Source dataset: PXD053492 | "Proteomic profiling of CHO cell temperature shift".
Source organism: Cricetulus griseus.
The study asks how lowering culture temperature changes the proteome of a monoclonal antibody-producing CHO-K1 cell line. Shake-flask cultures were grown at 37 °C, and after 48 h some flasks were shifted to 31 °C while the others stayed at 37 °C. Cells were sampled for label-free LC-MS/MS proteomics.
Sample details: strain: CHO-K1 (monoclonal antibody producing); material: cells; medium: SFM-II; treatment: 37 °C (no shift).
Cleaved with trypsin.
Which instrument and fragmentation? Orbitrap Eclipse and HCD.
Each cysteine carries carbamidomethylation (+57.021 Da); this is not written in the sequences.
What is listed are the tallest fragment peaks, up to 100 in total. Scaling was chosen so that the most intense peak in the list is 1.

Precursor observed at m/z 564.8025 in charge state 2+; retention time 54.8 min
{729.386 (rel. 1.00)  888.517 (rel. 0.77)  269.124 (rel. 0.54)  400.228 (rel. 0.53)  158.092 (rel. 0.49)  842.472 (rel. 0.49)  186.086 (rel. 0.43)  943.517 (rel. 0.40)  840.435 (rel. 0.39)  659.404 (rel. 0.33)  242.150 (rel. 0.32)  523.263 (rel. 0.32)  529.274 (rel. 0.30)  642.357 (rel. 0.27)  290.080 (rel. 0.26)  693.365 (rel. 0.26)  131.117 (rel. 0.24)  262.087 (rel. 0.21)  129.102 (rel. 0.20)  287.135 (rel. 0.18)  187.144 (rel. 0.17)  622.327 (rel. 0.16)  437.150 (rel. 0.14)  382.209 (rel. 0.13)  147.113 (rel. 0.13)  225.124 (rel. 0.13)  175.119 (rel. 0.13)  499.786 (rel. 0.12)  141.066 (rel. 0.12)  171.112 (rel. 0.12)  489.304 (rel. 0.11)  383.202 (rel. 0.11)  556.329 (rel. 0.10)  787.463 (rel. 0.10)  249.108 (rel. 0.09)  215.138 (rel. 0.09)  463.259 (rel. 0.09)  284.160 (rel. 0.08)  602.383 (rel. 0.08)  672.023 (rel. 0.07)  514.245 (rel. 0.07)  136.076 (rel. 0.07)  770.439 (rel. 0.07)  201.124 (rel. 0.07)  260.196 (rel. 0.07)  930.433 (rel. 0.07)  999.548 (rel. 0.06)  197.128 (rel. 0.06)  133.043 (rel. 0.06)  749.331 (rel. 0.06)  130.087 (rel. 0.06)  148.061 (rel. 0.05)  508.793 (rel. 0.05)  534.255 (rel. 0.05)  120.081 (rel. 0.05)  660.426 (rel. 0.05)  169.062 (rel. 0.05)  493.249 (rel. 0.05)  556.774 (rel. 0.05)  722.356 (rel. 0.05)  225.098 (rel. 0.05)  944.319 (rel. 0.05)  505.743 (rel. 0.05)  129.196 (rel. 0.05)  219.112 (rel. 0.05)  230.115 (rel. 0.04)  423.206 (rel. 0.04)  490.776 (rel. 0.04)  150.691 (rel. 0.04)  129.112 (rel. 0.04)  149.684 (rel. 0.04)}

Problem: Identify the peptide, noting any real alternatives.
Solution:
1) NATLSLEPAGR [near certain]

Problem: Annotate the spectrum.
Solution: 129.112 is imm(R); 158.092 is a2; 169.062 is b2-NH3; 175.119 is y1; 186.086 is b2; 187.144 is internal-TL-CO; 197.128 is internal-TL-H2O; 201.124 is internal-LS; 215.138 is internal-TL; 269.124 is b3-H2O; 287.135 is b3; 382.209 is b4-H2O; 383.202 is y4-NH3; 400.228 is y4; 463.259 is y9-H2O++; 529.274 is y5; 642.357 is y6; 729.386 is b7; 842.472 is y8; 943.517 is y9

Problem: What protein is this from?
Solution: Acyl-coenzyme A thioesterase 1 (LOC100772859, A0A8C2LJS3), residues 45 to 55; number of other genes with the same peptide: 1.

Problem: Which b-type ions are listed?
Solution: b2, b3 and b7.

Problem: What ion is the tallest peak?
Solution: m/z 729.386 is due to b7, that is, the first 7 residues (NATLSLE), charge 1+.